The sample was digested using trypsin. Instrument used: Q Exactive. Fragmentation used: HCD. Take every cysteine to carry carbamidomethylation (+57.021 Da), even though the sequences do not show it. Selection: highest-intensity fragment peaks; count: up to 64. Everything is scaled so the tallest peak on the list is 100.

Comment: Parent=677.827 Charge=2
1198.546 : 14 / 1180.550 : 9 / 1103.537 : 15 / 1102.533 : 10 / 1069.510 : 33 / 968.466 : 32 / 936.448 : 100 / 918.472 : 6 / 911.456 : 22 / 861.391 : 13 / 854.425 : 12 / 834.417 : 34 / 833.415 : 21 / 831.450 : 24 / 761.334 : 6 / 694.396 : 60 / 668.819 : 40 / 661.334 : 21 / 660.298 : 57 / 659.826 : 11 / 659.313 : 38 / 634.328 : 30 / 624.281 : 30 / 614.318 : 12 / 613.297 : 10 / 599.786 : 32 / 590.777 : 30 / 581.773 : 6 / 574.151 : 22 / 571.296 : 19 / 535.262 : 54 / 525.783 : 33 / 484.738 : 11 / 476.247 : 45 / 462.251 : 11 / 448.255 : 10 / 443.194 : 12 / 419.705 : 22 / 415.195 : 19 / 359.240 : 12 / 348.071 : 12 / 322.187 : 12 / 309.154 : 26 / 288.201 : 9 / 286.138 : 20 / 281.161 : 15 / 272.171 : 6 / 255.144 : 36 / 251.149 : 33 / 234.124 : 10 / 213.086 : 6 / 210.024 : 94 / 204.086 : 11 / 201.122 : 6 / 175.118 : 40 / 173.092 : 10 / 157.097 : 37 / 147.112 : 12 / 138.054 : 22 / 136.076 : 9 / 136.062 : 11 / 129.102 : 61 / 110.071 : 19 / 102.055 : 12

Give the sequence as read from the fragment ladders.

The precursor has m/z 677.827 and charge 2+, which gives a neutral mass of 1353.639 Da.

Reading the y ions from the C-terminus, with water plus a proton (19.018) as the start:
y1 175.118: +156.100 = R
y2 288.201: +113.083 = L/I
y3 359.240: +71.039 = A
y ion 694.396: +335.156 = a stretch of undetermined residues
y ion 854.425: +160.029 = C(+57.02)
y ion 911.456: +57.031 = G
y ion 968.466: +57.010 = G
y ion 1069.510: +101.044 = T
y ion 1198.546: +129.036 = E
The last y ion falls 156.10 short of MH+, which corresponds to a gap consistent with R, or G + V

Start at 1.007 (a proton) and follow the b series from the N-terminus:
b ion 157.097: +156.090 = a gap consistent with R, or G + V
b ion 286.138: +129.041 = E
b ion 1180.550: +894.412 = a stretch of undetermined residues
Remaining mass between the last b ion and MH+ - H2O: 156.09 = R

Partial sequence: [gap 156.090]ETGGC[gap 335.156]ALR. Read L as L or I.

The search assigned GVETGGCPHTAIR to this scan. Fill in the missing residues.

156.090 = GV (calculated 156.090)
335.156 = PHT (calculated 335.159)
Total: 1353.646 Da calculated, 1353.639 Da from the precursor.

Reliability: 0.99
Peaks accounted for: {"Imm-E": 102.06, "Imm-H": 110.07, "a2": 129.10, "b2": 157.10, "y1": 175.12, "b3": 286.14, "y2": 288.20, "y3": 359.24, "y9 2+": 484.74, "y10 2+": 535.26, "b12-H2O 2+": 581.77, "b12 2+": 590.78, "y11 2+": 599.79, "prec-H2O 2+": 668.82, "y6": 694.40, "y7": 854.43, "y8": 911.46, "y9": 968.47, "y10": 1069.51, "b12": 1180.55, "y11": 1198.55}